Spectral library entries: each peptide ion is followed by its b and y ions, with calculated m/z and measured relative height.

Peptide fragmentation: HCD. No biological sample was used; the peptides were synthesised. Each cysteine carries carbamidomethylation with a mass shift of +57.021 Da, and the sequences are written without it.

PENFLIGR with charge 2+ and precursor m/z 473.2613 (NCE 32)
175.12(14) (y1),227.10(40) (b2),232.14(13) (y2),341.15(20) (b3),
345.22(20) (y3),458.31(27) (y4),488.21(7) (b4),601.30(3) (b5),
605.38(26) (y5),719.42(100) (y6),848.46(75) (y7)

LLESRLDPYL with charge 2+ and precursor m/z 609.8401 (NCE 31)
132.10(33) (y1),227.18(28) (b2),295.17(23) (y2),392.22(17) (y3),
414.23(12) (b7++),599.35(12) (b5),827.46(100) (b7),863.46(25) (y7),
924.51(31) (b8),992.50(93) (y8),1087.58(27) (b9),1105.59(27) (y9)

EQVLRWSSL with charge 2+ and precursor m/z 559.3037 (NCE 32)
132.10(25) (y1),219.13(31) (y2),258.11(29) (b2),306.17(2) (y3),
357.18(6) (b3),430.75(2) (y7++),492.25(2) (y4),626.36(9) (b5),
648.35(54) (y5),761.43(80) (y6),812.44(4) (b6),860.50(100) (y7),
899.47(10) (b7),986.51(6) (b8),988.56(2) (y8)

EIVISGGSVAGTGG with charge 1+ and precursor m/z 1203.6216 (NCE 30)
243.13(47) (b2),342.20(100) (b3),362.17(15) (y5),455.29(40) (b4),
461.24(11) (y6),542.32(15) (b5),656.36(17) (b7),662.31(8) (y9),
743.39(28) (b8),913.50(8) (b10)

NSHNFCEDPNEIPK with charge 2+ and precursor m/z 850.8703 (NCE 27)
147.11(4) (y1),244.17(100) (y2),339.14(15) (b3),357.25(10) (y3),
453.18(18) (b4),486.29(1) (y4),600.25(13) (b5),608.23(6) (b10++),
672.75(25) (b11++),697.39(55) (y6),729.29(4) (b12++),750.33(70) (y12++),
760.28(6) (b6),793.85(11) (y13++),812.41(7) (y7),889.33(9) (b7),
941.46(4) (y8),1004.35(51) (b8),1101.49(15) (y9),1215.45(2) (b10),
1248.56(13) (y10),1344.49(15) (b11),1362.60(18) (y11),1457.58(35) (b12)

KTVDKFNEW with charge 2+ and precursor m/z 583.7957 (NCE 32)
205.10(73) (y1),230.15(24) (b2),329.22(15) (b3),334.14(15) (y2),
444.25(55) (b4),448.18(6) (y3),481.75(24) (b8++),572.34(24) (b5),
595.25(15) (y4),719.41(18) (b6),723.35(36) (y5),833.45(30) (b7),
838.37(61) (y6),937.44(88) (y7),962.49(42) (b8),1038.49(100) (y8)

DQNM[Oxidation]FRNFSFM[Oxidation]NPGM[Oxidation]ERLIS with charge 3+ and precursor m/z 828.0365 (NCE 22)
219.13(17) (y2),459.74(83) (y8++),516.76(33) (y9++),590.28(33) (y10++),
652.28(17) (b10++),725.80(50) (b11++),782.82(67) (b12++),821.42(33) (y7),
918.47(100) (y8),1032.51(33) (y9),1120.01(17) (y18++),1132.49(33) (b18++)

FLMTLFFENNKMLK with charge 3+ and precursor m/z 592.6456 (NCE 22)
147.11(2) (y1),261.16(23) (b2),392.20(1) (b3),512.27(1) (y8++),
585.80(6) (y9++),642.34(5) (y10++),692.87(21) (y11++),758.39(100) (y12++),
814.93(14) (y13++),876.46(1) (y7),1023.53(2) (y8)

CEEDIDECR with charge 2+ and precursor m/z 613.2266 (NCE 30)
175.12(6) (y1),290.08(54) (b2),335.15(23) (y2),419.12(19) (b3),
464.19(30) (y3),534.15(21) (b4),579.22(63) (y4),647.23(2) (b5),
692.30(41) (y5),807.33(57) (y6),936.37(100) (y7),1065.42(16) (y8)

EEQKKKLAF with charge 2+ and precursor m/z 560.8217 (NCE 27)
166.09(17) (y1),237.12(32) (y2),259.09(20) (b2),387.15(4) (b3),
431.78(42) (y7++),442.76(11) (b7++),478.28(100) (b8++),496.30(30) (y8++),
606.40(20) (y5),643.34(8) (b5),734.49(22) (y6),771.44(12) (b6),
862.55(11) (y7),884.52(21) (b7)

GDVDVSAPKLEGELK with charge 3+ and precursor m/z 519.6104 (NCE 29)
147.11(9) (y1),173.06(14) (b2),260.20(18) (y2),272.12(7) (b3),
387.15(7) (b4),408.74(1) (y7++),446.26(5) (y4),457.27(36) (y8++),
486.22(1) (b5),492.79(11) (y9++),536.31(47) (y10++),575.30(4) (y5),
585.84(43) (y11++),643.35(100) (y12++),688.39(9) (y6),692.89(36) (y13++),
816.48(4) (y7),913.54(30) (y8),984.57(5) (y9),1071.60(12) (y10)

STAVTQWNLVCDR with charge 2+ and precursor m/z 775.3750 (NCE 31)
175.12(18) (y1),189.09(7) (b2),260.12(34) (b3),290.15(5) (y2),
359.19(14) (b4),450.18(31) (y3),460.24(7) (b5),549.24(32) (y4),
588.30(1) (b6),596.28(3) (y9++),662.33(18) (y5),774.38(3) (b7),
776.37(51) (y6),962.45(88) (y7),1001.51(1) (b9),1090.51(43) (y8),
1191.56(100) (y9),1290.63(14) (y10),1361.66(7) (y11)

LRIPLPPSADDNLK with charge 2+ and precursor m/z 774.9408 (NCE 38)
147.11(45) (y1),260.20(20) (y2),270.19(28) (b2),374.24(11) (y3),
383.28(14) (b3),478.74(9) (y9++),480.33(6) (b4),489.27(14) (y4),
593.41(100) (b5),604.29(6) (y5),645.35(5) (b12++),675.33(4) (y6),
690.47(9) (b6),762.36(4) (y7),859.42(14) (y8),874.55(7) (b8),
945.59(7) (b9),956.47(37) (y9),1060.61(23) (b10),1166.61(5) (y11),
1175.64(57) (b11),1279.69(4) (y12),1289.68(29) (b12),1402.77(4) (b13)